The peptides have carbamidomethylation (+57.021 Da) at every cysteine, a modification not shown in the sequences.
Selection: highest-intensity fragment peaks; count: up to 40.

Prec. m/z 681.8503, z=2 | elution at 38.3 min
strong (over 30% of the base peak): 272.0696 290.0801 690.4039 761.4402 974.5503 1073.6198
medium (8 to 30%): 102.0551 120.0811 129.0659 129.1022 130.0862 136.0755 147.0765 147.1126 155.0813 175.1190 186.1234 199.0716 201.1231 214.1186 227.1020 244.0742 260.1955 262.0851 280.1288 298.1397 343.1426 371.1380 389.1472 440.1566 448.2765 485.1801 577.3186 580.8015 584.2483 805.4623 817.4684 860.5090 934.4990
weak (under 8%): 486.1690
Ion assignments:
* 761.4402 = y(7)
* 272.0696 = b(2)-H2O
* 290.0801 = b(2)
* 974.5503 = y(9)
* 690.4039 = y(6)
* 1073.6198 = y(10)
* 371.1380 = b(3)-H2O
* 860.5090 = y(8)
* 584.2483 = b(5)-H2O
* 448.2765 = y(4)
* 214.1186 = internal VN
* 147.1126 = y(1)
* 577.3186 = y(5)
* 485.1801 = b(4)-H2O
* 129.1022 = y(1)-H2O
* 262.0851 = a(2)
* 130.0862 = y(1)-NH3
* 102.0551 = a(1)
* 389.1472 = b(3)
* 186.1234 = internal VN-CO
* 260.1955 = y(2)
* 486.1690 = b(4)-NH3
Plausible peptides:
  ECVNVALESTLK (almost certain, 99%)
Molecular formula: C57H99N15O21S
Calculated monoisotopic mass: 1361.6861 Da
Error: -0.0 ppm
Bond coverage: 9 of 11
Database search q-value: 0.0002
Taxon: Psylliodes chrysocephalus
Observed mass: 1361.686 Da

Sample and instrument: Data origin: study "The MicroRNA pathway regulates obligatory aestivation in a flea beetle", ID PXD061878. The sample is from Psylliodes chrysocephalus. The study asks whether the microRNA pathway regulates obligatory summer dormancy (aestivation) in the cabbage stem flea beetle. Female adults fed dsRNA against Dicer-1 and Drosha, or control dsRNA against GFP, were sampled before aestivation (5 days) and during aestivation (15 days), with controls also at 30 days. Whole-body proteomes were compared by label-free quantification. The sample was digested using trypsin. Spectra were recorded on Q Exactive using HCD fragmentation.